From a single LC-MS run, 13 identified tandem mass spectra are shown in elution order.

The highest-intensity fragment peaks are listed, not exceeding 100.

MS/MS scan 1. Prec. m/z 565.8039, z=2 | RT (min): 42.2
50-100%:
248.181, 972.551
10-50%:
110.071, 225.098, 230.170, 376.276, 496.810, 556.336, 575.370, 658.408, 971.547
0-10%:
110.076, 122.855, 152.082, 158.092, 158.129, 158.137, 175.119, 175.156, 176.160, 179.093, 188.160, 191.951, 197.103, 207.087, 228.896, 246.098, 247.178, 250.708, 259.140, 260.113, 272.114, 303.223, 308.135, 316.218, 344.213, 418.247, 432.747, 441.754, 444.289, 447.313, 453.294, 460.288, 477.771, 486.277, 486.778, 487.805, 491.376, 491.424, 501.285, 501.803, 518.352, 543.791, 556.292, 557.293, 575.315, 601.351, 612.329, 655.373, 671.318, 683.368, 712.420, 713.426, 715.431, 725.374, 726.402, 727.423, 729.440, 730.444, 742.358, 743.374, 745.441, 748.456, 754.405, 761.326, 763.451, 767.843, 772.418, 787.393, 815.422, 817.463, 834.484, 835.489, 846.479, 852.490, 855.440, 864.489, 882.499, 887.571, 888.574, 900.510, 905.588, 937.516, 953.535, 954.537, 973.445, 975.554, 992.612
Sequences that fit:
- [TMT6plex]-NPDDALTR [fairly high, 90%]
Error: +0.2 ppm
Labelled peaks:
- 158.092: y1-NH3
- 175.119: y1
- 230.170: cleaved tag
- 259.140: y2-NH3
- 316.218: a1
- 344.213: b1
- 460.288: y4
- 556.292: b3
- 557.293: p-NH3²⁺
- 575.315: y5
- 671.318: b4
- 742.358: b5
- 787.393: y7
- 855.440: b6

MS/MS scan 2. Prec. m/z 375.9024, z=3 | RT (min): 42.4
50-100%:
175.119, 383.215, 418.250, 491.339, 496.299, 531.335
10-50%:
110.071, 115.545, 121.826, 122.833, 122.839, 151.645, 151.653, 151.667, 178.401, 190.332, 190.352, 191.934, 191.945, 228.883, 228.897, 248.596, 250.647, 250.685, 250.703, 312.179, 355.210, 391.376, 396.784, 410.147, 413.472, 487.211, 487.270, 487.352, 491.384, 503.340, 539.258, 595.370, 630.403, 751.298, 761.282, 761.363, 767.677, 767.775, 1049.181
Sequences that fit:
- [TMT6plex]-TSIVIAHR [high, 99%]
Error: -1.3 ppm
Labelled peaks:
- 110.071: imm. H
- 175.119: y1
- 312.179: y2
- 383.215: y3
- 418.250: b2
- 496.299: y4
- 503.340: a3
- 531.335: b3
- 595.370: y5
- 630.403: b4

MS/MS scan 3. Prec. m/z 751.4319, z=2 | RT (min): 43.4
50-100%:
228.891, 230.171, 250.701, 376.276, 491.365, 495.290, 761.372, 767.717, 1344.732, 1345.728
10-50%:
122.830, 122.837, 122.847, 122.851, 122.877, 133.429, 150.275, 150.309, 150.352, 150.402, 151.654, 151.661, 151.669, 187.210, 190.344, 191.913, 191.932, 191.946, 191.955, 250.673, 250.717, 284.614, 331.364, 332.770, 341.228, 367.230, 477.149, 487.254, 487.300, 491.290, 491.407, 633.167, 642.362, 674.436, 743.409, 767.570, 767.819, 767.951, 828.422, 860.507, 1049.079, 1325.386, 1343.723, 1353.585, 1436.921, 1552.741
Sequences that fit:
- [TMT6plex]-HQFADAQVK[TMT6plex] [fairly high, 90%]
Error: +2.5 ppm
Labelled peaks:
- 230.171: cleaved tag
- 367.230: b1
- 376.276: y1
- 495.290: b2
- 642.362: b3
- 674.436: y4
- 828.422: b5
- 860.507: y6

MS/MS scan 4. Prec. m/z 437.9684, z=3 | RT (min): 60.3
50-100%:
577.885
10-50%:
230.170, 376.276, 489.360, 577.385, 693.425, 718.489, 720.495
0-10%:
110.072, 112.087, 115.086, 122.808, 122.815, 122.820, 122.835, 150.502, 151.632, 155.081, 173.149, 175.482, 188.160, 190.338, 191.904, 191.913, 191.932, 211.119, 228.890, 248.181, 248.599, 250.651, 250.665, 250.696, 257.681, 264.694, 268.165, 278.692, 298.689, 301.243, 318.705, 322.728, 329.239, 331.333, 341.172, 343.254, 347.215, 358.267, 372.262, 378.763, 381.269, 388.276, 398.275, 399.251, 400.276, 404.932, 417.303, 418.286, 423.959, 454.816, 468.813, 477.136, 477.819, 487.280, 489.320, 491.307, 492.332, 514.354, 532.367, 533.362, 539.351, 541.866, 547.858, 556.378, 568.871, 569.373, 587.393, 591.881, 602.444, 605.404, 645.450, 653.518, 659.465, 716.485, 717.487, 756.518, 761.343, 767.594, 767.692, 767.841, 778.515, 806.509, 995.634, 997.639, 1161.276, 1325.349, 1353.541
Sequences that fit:
- [TMT6plex]-VARPGLIK[TMT6plex] [high, 99%]
Error: +2.3 ppm
Labelled peaks:
- 112.087: imm. R-NH3
- 230.170: cleaved tag
- 268.165: int. PGL
- 278.692: b3²⁺
- 301.243: a1
- 318.705: b4-NH3²⁺
- 329.239: b1
- 347.215: b5-NH3²⁺
- 358.267: y1-H2O
- 376.276: y1
- 378.763: y5²⁺
- 400.276: b2
- 468.813: b7²⁺
- 489.360: y2
- 492.332: y7²⁺
- 539.351: b3-NH3
- 556.378: b3
- 602.444: y3
- 659.465: y4
- 693.425: b5-NH3
- 756.518: y5
- 806.509: b6-NH3

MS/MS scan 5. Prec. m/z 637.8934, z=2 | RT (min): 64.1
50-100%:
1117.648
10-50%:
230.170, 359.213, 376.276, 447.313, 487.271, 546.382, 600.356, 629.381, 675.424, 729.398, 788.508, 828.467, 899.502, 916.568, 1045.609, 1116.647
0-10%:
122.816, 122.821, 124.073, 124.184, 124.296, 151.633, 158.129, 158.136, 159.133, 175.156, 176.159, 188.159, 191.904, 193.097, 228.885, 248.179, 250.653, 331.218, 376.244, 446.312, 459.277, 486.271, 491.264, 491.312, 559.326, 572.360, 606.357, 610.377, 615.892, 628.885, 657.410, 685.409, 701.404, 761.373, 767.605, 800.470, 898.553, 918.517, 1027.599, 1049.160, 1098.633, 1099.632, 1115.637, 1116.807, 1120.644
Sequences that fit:
- [TMT6plex]-EQIEVAK[TMT6plex] [high, 99%]
Error: +5.9 ppm | Protein match: Probable nitronate monooxygenase (BWR10_10110, A0A171J788) | Protein's organism: Lacticaseibacillus rhamnosus
Labelled peaks:
- 230.170: cleaved tag
- 331.218: a1
- 359.213: b1
- 376.276: y1
- 447.313: y2
- 459.277: a2
- 487.271: b2
- 546.382: y3
- 572.360: a3
- 600.356: b3
- 628.885: p-H2O²⁺
- 629.381: p-NH3²⁺
- 657.410: y4-H2O
- 675.424: y4
- 701.404: a4
- 729.398: b4
- 788.508: y5
- 800.470: a5
- 828.467: b5
- 898.553: y6-H2O
- 899.502: b6
- 916.568: y6

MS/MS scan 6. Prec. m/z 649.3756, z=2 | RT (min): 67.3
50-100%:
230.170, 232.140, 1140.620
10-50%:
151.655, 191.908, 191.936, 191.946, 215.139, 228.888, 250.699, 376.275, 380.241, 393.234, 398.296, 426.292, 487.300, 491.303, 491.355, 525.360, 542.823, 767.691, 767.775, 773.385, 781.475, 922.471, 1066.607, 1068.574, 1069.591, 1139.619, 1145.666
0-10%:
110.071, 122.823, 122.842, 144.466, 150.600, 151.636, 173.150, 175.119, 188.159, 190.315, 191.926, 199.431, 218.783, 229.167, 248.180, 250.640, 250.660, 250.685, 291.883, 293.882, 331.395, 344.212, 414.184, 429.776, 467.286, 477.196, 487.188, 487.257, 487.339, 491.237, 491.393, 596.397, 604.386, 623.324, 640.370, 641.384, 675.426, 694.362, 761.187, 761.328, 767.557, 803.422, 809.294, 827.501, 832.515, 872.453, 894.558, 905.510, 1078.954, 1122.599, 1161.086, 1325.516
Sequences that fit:
- [TMT6plex]-YTEAIDK[TMT6plex] [fairly high, 90%]
Error: +2.7 ppm
Labelled peaks:
- 230.170: cleaved tag
- 376.275: y1
- 393.234: b1
- 491.303: y2
- 604.386: y3
- 623.324: b3
- 640.370: p-H2O²⁺
- 675.426: y4
- 694.362: b4
- 905.510: y6
- 922.471: b6

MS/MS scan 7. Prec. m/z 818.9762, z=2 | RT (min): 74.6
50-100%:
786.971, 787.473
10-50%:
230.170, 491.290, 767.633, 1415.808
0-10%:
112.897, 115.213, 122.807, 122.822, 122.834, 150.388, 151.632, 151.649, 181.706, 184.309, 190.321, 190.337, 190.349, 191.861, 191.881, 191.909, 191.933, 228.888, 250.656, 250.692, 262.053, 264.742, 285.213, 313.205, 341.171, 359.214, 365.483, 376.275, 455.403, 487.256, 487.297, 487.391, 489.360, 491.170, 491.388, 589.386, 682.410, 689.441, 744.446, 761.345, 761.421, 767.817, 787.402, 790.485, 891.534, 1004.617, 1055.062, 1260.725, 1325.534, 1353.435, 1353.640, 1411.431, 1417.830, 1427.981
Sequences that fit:
- [TMT6plex]-M[Oxidation]GAQITTAEIK[TMT6plex] [fairly high, 90%]
Error: +6.5 ppm
Labelled peaks:
- 230.170: cleaved tag
- 376.275: y1
- 487.256: b3-H2O
- 489.360: y2
- 682.410: b5-CH4SO
- 689.441: y4
- 786.971: p-CH4SO²⁺
- 787.473: p-CH4SO²⁺+i
- 790.485: y5
- 891.534: y6
- 1004.617: y7
- 1260.725: y10

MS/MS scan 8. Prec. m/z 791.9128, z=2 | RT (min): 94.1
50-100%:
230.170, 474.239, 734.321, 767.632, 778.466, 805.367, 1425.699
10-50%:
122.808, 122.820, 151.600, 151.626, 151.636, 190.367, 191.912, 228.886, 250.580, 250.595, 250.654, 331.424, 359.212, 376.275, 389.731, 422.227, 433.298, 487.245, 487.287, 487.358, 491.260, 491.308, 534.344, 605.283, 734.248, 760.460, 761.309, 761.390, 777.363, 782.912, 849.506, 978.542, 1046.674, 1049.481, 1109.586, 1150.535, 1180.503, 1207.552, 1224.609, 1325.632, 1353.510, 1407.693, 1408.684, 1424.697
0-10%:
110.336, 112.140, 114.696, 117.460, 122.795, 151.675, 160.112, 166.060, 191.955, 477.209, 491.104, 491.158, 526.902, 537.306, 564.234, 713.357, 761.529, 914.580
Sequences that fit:
- [TMT6plex]-EDMEAPFTGK[TMT6plex] [high, 99%]
Error: -0.2 ppm
Labelled peaks:
- 230.170: cleaved tag
- 359.212: b1
- 376.275: y1
- 389.731: y5²⁺
- 433.298: y2
- 474.239: b2
- 534.344: y3
- 605.283: b3
- 734.321: b4
- 760.460: y5-H2O
- 777.363: a5
- 778.466: y5
- 782.912: p-H2O²⁺
- 805.367: b5
- 849.506: y6
- 978.542: y7
- 1049.481: b7
- 1109.586: y8
- 1150.535: b8
- 1207.552: b9
- 1224.609: y9

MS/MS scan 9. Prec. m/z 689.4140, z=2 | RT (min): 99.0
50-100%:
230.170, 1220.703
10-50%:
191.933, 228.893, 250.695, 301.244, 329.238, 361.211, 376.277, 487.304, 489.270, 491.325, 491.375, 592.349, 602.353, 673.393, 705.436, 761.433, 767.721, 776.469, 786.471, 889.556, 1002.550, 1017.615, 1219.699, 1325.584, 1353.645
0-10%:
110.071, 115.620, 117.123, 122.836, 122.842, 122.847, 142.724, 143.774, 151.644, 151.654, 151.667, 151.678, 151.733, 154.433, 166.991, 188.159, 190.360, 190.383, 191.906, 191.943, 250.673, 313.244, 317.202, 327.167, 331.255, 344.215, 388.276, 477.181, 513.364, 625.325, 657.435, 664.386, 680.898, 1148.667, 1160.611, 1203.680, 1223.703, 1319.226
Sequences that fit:
- [TMT6plex]-MQLAITDK[TMT6plex] [high, 99%]
Error: +2.3 ppm
Labelled peaks:
- 230.170: cleaved tag
- 344.215: y4-H2O²⁺
- 361.211: b1
- 376.277: y1
- 489.270: b2
- 592.349: y3
- 602.353: b3
- 673.393: b4
- 680.898: p-NH3²⁺
- 705.436: y4
- 776.469: y5
- 786.471: b5
- 889.556: y6
- 1002.550: b7
- 1017.615: y7

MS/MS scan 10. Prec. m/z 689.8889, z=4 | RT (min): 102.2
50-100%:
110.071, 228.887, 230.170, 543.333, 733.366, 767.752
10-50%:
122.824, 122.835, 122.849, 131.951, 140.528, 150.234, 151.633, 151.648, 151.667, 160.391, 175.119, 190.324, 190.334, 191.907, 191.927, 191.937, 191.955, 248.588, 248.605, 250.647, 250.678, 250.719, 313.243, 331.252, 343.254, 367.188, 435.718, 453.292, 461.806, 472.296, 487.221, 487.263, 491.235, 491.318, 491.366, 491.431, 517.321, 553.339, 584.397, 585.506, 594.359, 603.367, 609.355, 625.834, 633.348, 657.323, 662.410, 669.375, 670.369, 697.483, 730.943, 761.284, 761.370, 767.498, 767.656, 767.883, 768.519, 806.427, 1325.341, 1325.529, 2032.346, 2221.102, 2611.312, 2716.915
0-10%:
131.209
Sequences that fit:
- [TMT6plex]-QILLAHQATIAAVANAAHPSM[Oxidation]VQR [fairly high, 85%]
Error: +5.3 ppm
Labelled peaks:
- 110.071: imm. H
- 175.119: y1
- 230.170: cleaved tag
- 367.188: y6²⁺
- 435.718: y7²⁺
- 453.292: b6²⁺
- 517.321: b7²⁺
- 584.397: b3
- 594.359: b9-H2O²⁺
- 603.367: b9²⁺
- 697.483: b4
- 730.943: b12²⁺
- 733.366: y6
- 768.519: b5
- 806.427: y7-CH4SO

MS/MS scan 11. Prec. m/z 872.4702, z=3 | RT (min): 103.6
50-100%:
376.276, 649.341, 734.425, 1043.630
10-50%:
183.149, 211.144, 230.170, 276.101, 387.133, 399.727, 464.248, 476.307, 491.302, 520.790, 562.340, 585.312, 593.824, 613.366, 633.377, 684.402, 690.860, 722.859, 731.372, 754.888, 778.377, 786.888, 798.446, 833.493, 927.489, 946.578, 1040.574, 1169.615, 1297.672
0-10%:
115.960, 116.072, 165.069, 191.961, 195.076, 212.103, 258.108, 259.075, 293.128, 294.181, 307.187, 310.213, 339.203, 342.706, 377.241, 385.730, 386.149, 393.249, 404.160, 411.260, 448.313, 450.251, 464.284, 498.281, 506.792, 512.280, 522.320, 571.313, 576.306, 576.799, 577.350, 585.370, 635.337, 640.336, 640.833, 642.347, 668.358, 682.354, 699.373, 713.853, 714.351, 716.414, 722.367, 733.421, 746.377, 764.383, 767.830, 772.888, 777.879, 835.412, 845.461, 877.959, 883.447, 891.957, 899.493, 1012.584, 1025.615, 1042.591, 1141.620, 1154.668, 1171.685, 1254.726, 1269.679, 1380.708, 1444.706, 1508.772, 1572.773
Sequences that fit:
- [TMT6plex]-FVHANELEQM[Oxidation]QPLVTAADK[TMT6plex] [high, 99%]
Error: +2.2 ppm | Protein match: Glucose-6-phosphate isomerase (pgi, A0A807RKA1) | Protein's organism: Lacticaseibacillus rhamnosus
Labelled peaks:
- 183.149: int. PL-CO
- 211.144: int. PL
- 230.170: cleaved tag
- 258.108: int. EQ
- 276.101: int. QM[Oxidation]
- 307.187: b3²⁺
- 310.213: int. PLV
- 339.203: int. QPL
- 342.706: b4²⁺
- 376.276: y1
- 377.241: b1
- 399.727: b5²⁺
- 404.160: int. QM[Oxidation]Q
- 411.260: int. PLVT
- 448.313: a2
- 464.248: b6²⁺
- 476.307: b2
- 491.302: y2
- 512.280: b7-NH3²⁺
- 520.790: b7²⁺
- 522.320: y8²⁺
- 562.340: y3
- 576.306: b8-H2O²⁺
- 576.799: b8-NH3²⁺
- 585.312: b8²⁺
- 585.370: a3
- 613.366: b3
- 633.377: y4
- 640.336: b9-H2O²⁺
- 640.833: b9-NH3²⁺
- 649.341: b9²⁺
- 684.402: b4
- 713.853: b10-H2O²⁺
- 714.351: b10-NH3²⁺
- 716.414: y5-H2O
- 722.859: b10²⁺
- 734.425: y5
- 777.879: b11-H2O²⁺
- 778.377: b11-NH3²⁺
- 786.888: b11²⁺
- 798.446: b5
- 833.493: y6
- 835.412: b12²⁺
- 883.447: b13-NH3²⁺
- 891.957: b13²⁺
- 899.493: a6
- 927.489: b6
- 946.578: y7
- 1012.584: a7
- 1025.615: y8-H2O
- 1040.574: b7
- 1043.630: y8
- 1141.620: a8
- 1154.668: y9-NH3
- 1169.615: b8
- 1171.685: y9
- 1254.726: y10-CH4SO
- 1269.679: a9
- 1297.672: b9
- 1380.708: b10-CH4SO
- 1444.706: b10
- 1508.772: b11-CH4SO
- 1572.773: b11

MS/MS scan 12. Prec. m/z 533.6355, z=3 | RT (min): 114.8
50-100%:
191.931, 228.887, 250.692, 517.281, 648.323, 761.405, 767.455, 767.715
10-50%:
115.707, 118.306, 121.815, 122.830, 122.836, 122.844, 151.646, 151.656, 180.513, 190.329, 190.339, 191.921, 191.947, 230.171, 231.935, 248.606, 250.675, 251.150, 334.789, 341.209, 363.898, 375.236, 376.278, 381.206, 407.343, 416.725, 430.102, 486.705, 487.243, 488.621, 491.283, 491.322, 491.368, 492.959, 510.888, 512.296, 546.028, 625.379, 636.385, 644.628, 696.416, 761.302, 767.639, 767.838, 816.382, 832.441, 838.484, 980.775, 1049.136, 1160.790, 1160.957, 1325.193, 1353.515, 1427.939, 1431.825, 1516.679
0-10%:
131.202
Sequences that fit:
- [TMT6plex]-SAEMLAAAIHLSR [high, 99%]
Error: +2.1 ppm
Labelled peaks:
- 230.171: cleaved tag
- 375.236: y3
- 512.296: y4
- 517.281: b3
- 625.379: y5
- 648.323: b4
- 696.416: y6
- 761.405: b5
- 767.455: y7
- 832.441: b6
- 838.484: y8

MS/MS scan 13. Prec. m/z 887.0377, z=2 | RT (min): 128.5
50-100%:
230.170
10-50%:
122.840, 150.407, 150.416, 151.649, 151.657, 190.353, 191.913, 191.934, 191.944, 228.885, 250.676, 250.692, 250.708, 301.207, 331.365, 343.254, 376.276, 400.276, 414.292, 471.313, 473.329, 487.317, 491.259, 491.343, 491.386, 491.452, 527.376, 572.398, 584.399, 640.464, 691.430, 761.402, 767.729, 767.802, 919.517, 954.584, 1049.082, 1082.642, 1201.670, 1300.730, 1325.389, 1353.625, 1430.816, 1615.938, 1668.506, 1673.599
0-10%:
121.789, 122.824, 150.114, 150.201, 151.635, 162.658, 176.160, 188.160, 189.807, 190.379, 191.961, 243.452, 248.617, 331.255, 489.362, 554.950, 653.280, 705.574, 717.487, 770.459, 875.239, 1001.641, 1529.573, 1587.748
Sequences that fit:
- [TMT6plex]-AVALGEALQPAFK[TMT6plex] [high, 99%]
Error: +0.4 ppm | Protein match: Serine hydroxymethyltransferase (glyA, A0A171J9Q7) | Protein's organism: Lacticaseibacillus rhamnosus
Labelled peaks:
- 230.170: cleaved tag
- 301.207: b1
- 376.276: y1
- 400.276: b2
- 471.313: b3
- 584.399: b4
- 691.430: y4
- 770.459: b6
- 954.584: b8
- 1082.642: b9

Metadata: This one is from Lacticaseibacillus rhamnosus. Conditions of this sample: strain: BS-Pro-8 (KCTC 15876BP); material: bacterial vesicles (extracellular vesicles and cell-derived vesicles, pooled); method: TMT 6-plex, nano-LC C18, Orbitrap Exploris 480; tmt channels: extracellular vesicles and cell-derived vesicles. The sample was digested using trypsin. Precursors were fragmented using HCD.